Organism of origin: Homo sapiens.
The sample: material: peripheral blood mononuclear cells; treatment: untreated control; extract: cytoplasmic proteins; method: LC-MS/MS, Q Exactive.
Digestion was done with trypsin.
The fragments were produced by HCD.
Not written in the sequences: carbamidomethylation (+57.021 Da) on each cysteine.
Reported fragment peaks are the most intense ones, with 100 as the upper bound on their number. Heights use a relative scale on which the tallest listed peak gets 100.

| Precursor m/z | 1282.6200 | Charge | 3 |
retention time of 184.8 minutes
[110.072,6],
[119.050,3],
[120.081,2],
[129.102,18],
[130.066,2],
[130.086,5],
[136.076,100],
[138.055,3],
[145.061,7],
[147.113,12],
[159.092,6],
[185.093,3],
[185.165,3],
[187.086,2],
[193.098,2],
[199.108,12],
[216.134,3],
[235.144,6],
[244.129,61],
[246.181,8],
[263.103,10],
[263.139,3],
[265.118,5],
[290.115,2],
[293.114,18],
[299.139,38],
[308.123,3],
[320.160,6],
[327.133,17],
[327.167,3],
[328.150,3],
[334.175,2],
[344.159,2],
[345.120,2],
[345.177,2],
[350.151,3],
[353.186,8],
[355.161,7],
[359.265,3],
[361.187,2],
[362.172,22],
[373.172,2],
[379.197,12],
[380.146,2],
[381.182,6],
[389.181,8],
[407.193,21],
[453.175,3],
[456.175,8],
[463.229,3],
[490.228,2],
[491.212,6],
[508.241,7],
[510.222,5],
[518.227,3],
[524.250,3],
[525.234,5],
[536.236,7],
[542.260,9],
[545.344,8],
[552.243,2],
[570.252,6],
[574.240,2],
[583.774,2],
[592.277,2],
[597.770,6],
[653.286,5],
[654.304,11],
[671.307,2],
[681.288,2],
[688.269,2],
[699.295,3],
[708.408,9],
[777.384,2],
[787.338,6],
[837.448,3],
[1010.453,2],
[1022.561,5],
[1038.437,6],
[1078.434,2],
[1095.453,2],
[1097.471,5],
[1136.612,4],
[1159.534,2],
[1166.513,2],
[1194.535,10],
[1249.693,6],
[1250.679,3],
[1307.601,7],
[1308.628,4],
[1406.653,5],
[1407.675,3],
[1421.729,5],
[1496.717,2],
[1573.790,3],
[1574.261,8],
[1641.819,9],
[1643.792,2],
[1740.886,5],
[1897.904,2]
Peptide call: SGVYYEPSCTQNVN[Deamidated]HGVLVVGYGDLNGKEYWLVK [25%]; SGVYYEPSCTQNVNHGVLVVGYGDLNGKEYWLVK selected as M+1 [25%]; SGVYYEPSCTQ[Deamidated]NVNHGVLVVGYGDLNGKEYWLVK [25%]; SGVYYEPSCTQN[Deamidated]VNHGVLVVGYGDLNGKEYWLVK [20%]
Protein: Cathepsin S (CTSS, P25774)
Location: 264-297
Precursor neutral mass: 3844.838 Da
Fragment matches, taking the likeliest candidate: 136.076 is imm(Y) | 244.129 is b3 | 299.139 is int YY-CO | 407.193 is b4 | 129.102 is y1-H2O | 293.114 is int YE | 327.133 is int YY | 147.113 is y1 | 379.197 is a4 | 1641.819 is y14 | 542.260 is a5 | 708.408 is y5 | 389.181 is b4-H2O | 246.181 is y2 | 456.175 is int YYE | 545.344 is y4 | 1574.261 is y28²⁺ | 145.061 is b2 | 110.072 is imm(H) | 159.092 is imm(W) | 1249.693 is y10 | 320.160 is int GVY | 570.252 is b5 | 235.144 is int VY-CO | 1022.561 is y8 | 1421.729 is y12 | 1740.886 is y15 | 130.086 is y1-NH3 | 265.118 is int YE-CO | 1136.612 is y9 | 350.151 is int YW | 359.265 is y3 | 699.295 is b6 | 216.134 is a3 | 185.093 is int PS | 837.448 is y6 | 263.139 is int VY | 552.243 is b5-H2O | 681.288 is b6-H2O | 671.307 is a6 | 688.269 is int PSCTQN | 345.120 is int PSC | 592.277 is int EYWL | 344.159 is int TQN